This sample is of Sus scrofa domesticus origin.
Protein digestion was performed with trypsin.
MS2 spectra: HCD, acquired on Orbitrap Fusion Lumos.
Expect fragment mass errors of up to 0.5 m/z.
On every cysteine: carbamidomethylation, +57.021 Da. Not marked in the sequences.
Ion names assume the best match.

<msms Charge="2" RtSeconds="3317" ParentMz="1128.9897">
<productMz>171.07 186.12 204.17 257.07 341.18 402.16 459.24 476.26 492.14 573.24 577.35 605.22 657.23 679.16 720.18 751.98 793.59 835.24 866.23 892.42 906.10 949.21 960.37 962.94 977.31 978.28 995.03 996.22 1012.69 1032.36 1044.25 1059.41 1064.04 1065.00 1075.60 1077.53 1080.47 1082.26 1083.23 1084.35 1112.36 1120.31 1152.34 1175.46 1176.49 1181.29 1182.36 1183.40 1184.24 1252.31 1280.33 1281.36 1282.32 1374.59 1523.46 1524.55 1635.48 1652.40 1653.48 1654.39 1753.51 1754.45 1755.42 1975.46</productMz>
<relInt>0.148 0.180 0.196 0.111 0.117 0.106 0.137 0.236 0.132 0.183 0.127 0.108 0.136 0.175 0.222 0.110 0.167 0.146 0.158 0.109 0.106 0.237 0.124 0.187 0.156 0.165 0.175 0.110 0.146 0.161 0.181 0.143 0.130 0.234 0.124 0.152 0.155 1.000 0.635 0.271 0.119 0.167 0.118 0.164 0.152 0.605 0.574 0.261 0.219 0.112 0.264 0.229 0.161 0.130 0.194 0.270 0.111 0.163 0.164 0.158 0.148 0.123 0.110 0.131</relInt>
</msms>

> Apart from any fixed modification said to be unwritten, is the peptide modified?
Negative.

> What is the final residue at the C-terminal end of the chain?
Histidine (H).

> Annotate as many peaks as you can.
- 257.07: y2
- 573.24: y5
- 720.18: y6
- 835.24: y7
- 1082.26: y9
- 1181.29: y10
- 1280.33: y11
- 1523.46: y13
- 1652.40: y14
- 1753.51: y15
- 171.07: b2
- 341.18: b4
- 605.22: b6
- 977.31: b9
- 1175.46: b11
- 1635.48: y14-17
- 960.37: b9-17
- 1059.41: b10-17
- 978.28: y8-17 or y17-18^2
- 1083.23: y9 iso1
- 1176.49: b11 iso1
- 1281.36: y11 iso1
- 1653.48: y14 iso1
- 1754.45: y15 iso1

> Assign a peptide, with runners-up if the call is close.
1) GILGYTEDQVVSCDFNSDTH 0.99

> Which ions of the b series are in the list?
b2, b4, b6, b9 and b11.